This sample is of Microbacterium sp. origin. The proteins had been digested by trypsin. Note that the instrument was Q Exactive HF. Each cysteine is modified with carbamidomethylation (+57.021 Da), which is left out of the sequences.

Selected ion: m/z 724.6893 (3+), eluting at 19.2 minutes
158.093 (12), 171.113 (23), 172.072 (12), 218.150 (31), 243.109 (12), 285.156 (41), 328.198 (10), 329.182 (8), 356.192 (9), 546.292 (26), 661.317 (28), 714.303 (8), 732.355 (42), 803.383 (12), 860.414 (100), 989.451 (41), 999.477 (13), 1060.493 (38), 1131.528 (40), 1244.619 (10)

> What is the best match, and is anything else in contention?
IGNATDNNKLAAEGAADQAEAK 0.99

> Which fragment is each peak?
[(171.113, "b2"), (172.072, "GN internal"), (218.150, "y2"), (243.109, "GNA internal"), (285.156, "b3"), (328.198, "a4"), (329.182, "y3-H2O"), (356.192, "b4"), (546.292, "y5"), (661.317, "y6"), (732.355, "y7"), (803.383, "y8"), (860.414, "y9"), (989.451, "y10"), (1060.493, "y11"), (1131.528, "y12"), (1244.619, "y13")]